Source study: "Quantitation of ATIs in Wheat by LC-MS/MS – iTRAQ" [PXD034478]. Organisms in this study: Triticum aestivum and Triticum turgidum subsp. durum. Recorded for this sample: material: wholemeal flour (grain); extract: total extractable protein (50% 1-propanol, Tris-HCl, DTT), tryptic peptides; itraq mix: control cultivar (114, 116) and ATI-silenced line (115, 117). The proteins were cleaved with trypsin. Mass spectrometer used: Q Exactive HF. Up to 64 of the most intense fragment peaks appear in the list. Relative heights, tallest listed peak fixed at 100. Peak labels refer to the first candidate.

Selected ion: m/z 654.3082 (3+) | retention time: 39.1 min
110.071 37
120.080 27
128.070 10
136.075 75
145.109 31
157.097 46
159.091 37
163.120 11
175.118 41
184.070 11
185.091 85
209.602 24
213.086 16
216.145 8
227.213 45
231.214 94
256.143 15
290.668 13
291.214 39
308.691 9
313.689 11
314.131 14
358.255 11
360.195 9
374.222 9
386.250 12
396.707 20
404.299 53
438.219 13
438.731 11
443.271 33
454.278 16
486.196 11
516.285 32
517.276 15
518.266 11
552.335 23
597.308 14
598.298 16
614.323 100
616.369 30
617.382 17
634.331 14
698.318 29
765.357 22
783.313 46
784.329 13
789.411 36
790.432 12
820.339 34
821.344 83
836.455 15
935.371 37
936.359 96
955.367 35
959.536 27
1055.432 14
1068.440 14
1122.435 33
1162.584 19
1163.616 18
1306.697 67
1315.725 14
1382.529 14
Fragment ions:
- y1+, 175.118
- y5+, 634.331
- y6+, 783.313
- y8+, 955.367
- y9+, 1068.440
- b1+, 216.145
- b3+, 386.250
- b4+, 443.271
- b5++, 290.668
- b7++, 396.707
- b8-H2O++, 438.219
- a3+, 358.255
- immonium H, 110.071
- immonium F, 120.080
- tag ion, 145.109
Match: [iTRAQ4plex]-AAVGHPDTLGDC[Methylthio]PFSQR (99%)
Modified residues: an iTRAQ 4-plex tag on the N-terminus and methylthio (MMTS) blocking on C12 | Calculated mass: 1959.9053 Da | Bonds covered: 10 of 16 | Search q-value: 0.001 | Measured neutral mass: 1959.903 Da | Order not fixed by the main ion series: A2-V3, P6-D7, G10-D11, P13-Q16